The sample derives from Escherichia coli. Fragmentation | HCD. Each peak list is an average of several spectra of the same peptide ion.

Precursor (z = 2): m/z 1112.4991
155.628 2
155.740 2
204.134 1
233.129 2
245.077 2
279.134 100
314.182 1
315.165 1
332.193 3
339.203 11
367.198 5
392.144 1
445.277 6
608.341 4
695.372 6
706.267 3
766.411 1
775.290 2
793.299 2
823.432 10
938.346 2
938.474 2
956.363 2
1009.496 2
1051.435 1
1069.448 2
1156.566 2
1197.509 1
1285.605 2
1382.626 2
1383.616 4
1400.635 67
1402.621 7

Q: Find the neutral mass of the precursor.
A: 2222.984 Da; that is (m/z − 1.00728) times 2.

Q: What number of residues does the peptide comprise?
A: 19 amino acid residues.

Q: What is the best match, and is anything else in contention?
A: C[Carbamidomethyl]RFM[Oxidation]GRDEFADGASYLQGK, very high

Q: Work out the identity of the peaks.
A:
204.13 y2+
245.08 DE internal
314.18 y3-H2O+
315.17 y3-NH3+
332.19 y3+
392.14 DEF internal
445.28 y4+
608.34 y5+
695.37 y6+
766.41 y7+
823.43 y8+
1009.50 y10+
1156.57 y11+
1285.61 y12+
1382.63 y13-H2O+
1383.62 y13-NH3+
1400.64 y13+

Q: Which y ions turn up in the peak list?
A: y2, y3, y4, y5, y6, y7, y8, y10, y11, y12 and y13.

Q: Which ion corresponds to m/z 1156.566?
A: The signal at m/z 1156.566 corresponds to y11+, namely the last 11 residues (FADGASYLQGK), charge 1+.

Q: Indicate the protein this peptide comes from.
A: Ketol-acid reductoisomerase (NADP(+)) (ilvC, P05793), residues 20 to 38.